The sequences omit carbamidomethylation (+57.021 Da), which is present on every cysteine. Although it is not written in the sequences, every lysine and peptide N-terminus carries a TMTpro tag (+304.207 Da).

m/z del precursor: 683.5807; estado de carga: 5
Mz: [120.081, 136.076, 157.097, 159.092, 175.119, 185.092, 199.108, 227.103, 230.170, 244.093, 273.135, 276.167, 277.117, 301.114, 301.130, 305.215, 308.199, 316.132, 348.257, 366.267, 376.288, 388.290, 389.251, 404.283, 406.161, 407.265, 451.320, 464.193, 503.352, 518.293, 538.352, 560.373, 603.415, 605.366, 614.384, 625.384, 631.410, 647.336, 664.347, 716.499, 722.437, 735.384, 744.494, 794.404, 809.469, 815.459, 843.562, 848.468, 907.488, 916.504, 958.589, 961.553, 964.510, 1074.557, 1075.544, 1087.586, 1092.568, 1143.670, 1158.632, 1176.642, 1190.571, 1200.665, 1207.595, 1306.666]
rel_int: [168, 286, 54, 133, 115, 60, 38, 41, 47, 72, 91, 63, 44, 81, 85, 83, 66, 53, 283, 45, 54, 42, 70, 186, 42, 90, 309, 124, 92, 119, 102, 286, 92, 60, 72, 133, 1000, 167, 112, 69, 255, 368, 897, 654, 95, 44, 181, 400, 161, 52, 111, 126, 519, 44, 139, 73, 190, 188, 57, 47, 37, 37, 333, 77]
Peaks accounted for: 451.320 -> y(1) +K; 538.352 -> y(2) +S; 625.384 -> y(3) +S; 722.437 -> y(4) +P; 809.469 -> y(5) +S; 664.347 -> b(3) +ETE; 735.384 -> b(4) +A; 848.468 -> b(5) +L; 961.553 -> b(6) +L; 1176.642 -> b(8) +QS; 1158.632 -> b(8)-H2O; 305.215 -> intact tag
Proposed peptides: {"ETEALLQSIGISPEPPLVPTPMSPSSK": "probable, 90%"}
Formula: C140[13C]14H255N31[15N]4O48S
Precursor error: +0.3 ppm
Bonds covered: 10 of 26
Neutral mass: 3412.867 Da
Residues the ladder does not order: E1-E3, Q7-S8, I9-M22

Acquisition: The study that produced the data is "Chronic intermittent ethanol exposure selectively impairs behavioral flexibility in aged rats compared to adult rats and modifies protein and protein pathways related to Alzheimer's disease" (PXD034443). Source species: Rattus norvegicus. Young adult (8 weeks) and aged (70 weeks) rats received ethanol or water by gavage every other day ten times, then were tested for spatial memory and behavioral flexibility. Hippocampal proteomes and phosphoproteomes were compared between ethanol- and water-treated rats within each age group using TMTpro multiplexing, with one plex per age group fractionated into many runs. Sample conditions: material: hippocampus; time: young adult (8 weeks old at start); tmt mix: ethanol gavage and water gavage rats; fraction: 6. The sample was digested using trypsin. Note that the instrument was Q Exactive HF.